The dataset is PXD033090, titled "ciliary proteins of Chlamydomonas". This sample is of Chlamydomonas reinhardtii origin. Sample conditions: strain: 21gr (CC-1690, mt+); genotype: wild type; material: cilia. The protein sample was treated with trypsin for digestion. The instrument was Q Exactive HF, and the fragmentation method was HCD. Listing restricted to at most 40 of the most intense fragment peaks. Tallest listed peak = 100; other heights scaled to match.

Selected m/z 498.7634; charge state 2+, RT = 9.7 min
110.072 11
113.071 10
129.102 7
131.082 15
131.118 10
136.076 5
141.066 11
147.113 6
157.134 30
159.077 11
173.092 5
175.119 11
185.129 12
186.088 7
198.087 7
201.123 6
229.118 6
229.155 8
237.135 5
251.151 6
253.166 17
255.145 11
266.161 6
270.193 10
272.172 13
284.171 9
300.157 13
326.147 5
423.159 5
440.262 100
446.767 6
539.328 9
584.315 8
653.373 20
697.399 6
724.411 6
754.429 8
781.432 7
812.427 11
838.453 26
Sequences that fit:
  GTGGANVPAPR (99%)
Modifications: none
Molecular formula: C41H69N15O14
Calculated monoisotopic mass: 995.5148 Da
Intensity explained: 53%
Backbone bonds with an ion: 8 of 10
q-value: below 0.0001
From protein: Flagellar associated protein (CHLRE_16g654150v5, A0A2K3CT22)
Taxon: Chlamydomonas reinhardtii
Fragment assignments:
  131.082 a2
  141.066 b2-18
  159.077 b2
  175.119 y1
  186.088 int. AN
  198.087 b3-18
  255.145 y2-17
  272.172 y2
  326.147 b5-18
  440.262 y4
  539.328 y5
  653.373 y6
  724.411 y7
  781.432 y8
  838.453 y9